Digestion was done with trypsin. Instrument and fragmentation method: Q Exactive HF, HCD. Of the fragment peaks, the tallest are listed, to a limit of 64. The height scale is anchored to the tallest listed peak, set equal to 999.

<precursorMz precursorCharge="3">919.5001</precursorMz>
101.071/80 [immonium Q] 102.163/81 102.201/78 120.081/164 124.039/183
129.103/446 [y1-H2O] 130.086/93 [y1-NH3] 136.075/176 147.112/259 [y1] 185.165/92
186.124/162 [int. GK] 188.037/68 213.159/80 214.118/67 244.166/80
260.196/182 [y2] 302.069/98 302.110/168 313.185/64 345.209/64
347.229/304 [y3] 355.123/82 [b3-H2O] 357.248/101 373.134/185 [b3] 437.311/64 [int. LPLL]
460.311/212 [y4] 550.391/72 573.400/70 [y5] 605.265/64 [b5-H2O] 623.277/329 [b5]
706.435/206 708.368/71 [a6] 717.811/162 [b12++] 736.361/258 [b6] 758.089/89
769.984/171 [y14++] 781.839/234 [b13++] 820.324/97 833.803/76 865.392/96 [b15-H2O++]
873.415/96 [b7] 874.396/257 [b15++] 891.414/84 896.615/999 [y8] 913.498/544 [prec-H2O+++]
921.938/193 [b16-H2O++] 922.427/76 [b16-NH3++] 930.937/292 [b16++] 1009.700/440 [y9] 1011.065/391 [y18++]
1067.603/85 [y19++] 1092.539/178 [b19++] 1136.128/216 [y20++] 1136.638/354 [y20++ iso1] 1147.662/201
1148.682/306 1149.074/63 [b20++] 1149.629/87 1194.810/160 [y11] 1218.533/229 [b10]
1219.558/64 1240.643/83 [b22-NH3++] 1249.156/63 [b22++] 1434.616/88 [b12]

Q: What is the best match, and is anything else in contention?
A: EENIHLHTEDSEQGKLPLLILSLK (confident, 99%)

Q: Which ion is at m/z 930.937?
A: The m/z 930.937 peak is b16++, meaning the first 16 residues (EENIHLHTEDSEQGKL), charge 2+.

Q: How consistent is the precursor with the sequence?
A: The calculated value is m/z 919.4991, and the resulting error is +1.0 ppm.

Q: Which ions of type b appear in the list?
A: b3, b5, b6, b7, b10, b12, b13, b15, b16, b19, b20 and b22.